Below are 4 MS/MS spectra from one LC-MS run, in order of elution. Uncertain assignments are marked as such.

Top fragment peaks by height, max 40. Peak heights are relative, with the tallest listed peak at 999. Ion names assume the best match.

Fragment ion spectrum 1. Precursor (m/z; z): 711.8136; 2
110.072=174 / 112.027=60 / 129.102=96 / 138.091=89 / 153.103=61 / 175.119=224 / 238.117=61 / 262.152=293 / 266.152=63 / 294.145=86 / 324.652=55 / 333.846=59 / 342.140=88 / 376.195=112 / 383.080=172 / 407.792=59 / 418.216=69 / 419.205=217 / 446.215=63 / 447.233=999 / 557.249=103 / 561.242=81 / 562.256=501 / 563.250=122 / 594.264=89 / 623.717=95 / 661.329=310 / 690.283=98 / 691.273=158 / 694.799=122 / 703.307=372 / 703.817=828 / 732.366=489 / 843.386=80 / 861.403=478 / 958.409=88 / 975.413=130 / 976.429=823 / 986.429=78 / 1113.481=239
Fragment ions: nothing assigned
Best match: unidentified

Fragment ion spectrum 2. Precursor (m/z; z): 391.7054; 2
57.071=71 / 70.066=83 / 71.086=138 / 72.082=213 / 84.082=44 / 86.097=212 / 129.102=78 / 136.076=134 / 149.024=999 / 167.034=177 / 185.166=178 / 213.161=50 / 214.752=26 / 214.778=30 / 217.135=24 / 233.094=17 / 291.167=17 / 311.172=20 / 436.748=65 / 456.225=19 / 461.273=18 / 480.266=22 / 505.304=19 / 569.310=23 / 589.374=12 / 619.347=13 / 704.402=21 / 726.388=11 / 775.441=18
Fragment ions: Imm-K-NH3 at 84.082 | Imm-L/I at 86.097 | y1-H2O at 129.102 | Imm-Y at 136.076 | y3 at 291.167 | y5 at 505.304 | y6 at 619.347
Best match: YNITGSK [70%]; alternatively none of these [30%]

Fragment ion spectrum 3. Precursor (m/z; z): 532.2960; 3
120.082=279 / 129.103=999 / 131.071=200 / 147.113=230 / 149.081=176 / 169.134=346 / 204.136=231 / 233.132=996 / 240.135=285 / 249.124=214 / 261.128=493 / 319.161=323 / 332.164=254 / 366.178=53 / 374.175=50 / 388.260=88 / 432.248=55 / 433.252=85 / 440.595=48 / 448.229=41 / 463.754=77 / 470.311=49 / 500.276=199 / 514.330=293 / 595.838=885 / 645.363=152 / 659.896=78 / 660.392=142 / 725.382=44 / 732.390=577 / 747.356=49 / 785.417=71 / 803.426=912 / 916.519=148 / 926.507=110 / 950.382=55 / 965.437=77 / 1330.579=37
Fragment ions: nothing assigned
Best match: unidentified

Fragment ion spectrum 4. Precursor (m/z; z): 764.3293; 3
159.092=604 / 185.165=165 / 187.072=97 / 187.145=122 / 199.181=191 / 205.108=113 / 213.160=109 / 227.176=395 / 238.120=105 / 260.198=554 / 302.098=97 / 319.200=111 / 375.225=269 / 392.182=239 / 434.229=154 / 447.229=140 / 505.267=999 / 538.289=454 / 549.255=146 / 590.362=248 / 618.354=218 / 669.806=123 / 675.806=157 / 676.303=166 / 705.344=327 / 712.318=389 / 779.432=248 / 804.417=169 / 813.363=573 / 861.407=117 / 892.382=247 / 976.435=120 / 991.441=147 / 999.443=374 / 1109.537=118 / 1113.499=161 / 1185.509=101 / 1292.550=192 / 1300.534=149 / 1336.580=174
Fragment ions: nothing assigned
Best match: unassigned

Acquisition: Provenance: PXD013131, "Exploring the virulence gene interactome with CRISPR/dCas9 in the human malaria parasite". The sample is from Plasmodium falciparum 3D7. Sample details: strain: 3D7. Proteins were subjected to digestion with trypsin. Spectra were acquired by HCD fragmentation; the instrument was Q Exactive HF-X.